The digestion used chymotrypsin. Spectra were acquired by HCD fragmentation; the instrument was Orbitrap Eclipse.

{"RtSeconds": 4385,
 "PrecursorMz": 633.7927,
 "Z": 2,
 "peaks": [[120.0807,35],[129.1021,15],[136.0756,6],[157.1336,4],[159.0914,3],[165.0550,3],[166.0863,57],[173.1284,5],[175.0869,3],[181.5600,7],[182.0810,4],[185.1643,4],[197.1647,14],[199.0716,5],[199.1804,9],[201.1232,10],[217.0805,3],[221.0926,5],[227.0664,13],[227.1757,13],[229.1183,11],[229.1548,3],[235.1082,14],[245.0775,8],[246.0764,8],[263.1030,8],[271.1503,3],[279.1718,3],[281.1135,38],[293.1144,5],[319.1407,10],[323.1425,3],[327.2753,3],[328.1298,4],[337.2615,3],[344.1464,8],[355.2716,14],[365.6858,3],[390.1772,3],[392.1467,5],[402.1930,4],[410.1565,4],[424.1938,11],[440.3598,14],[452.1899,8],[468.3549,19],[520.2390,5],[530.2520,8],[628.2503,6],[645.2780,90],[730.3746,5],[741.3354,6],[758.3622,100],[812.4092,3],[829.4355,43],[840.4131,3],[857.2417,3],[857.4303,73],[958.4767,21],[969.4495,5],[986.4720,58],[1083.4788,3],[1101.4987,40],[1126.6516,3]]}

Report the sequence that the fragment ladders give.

The precursor m/z of 633.7927 at charge 2+ translates to a neutral mass of 1265.571 Da.

Series: y; read from: C-terminus; start: water plus a proton (19.018):
y1 166.0863: +147.0685 = F
y2 281.1135: +115.0272 = D
y3 410.1565: +129.0430 = E
Gap between the last y ion and the whole peptide (MH+): 856.42 = residues left unassigned

Reading the b ions from the N-terminus, with a proton (1.007) as the start:
b2 271.1503: +270.1430 = a mass that would fit N + R
b3 402.1930: +131.0427 = M
b4 530.2520: +128.0590 = Q
b5 645.2780: +115.0260 = D
b6 758.3622: +113.0842 = L/I
b7 857.4303: +99.0681 = V
b8 986.4720: +129.0417 = E
b9 1101.4987: +115.0267 = D
Taking water and the last b ion from MH+ leaves 147.07 = F

From these steps alone: <270.1430>MQDLVEDF. I and L are not distinguished.

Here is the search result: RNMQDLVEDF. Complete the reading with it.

The gap of 270.1430 is RN, calculated 270.144.
Peptide mass: 1265.571 Da (calculated).

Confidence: 0.99
Peaks accounted for: 166.0863 [y1], 281.1135 [y2], 410.1565 [y3], 271.1503 [b2], 402.1930 [b3], 530.2520 [b4], 645.2780 [b5], 323.1425 [b5 2+], 758.3622 [b6], 857.4303 [b7], 986.4720 [b8], 1101.4987 [b9], 263.1030 [y2-H2O], 392.1467 [y3-H2O], 628.2503 [b5-NH3], 741.3354 [b6-NH3], 969.4495 [b8-NH3], 829.4355 [a7], 958.4767 [a8], 201.1232 [int DL-CO], 217.0805 [int ED-CO], 227.0664 [int ED-H2O], 229.1183 [int DL], 245.0775 [int ED], 344.1464 [int VED], 120.0807 [immonium F]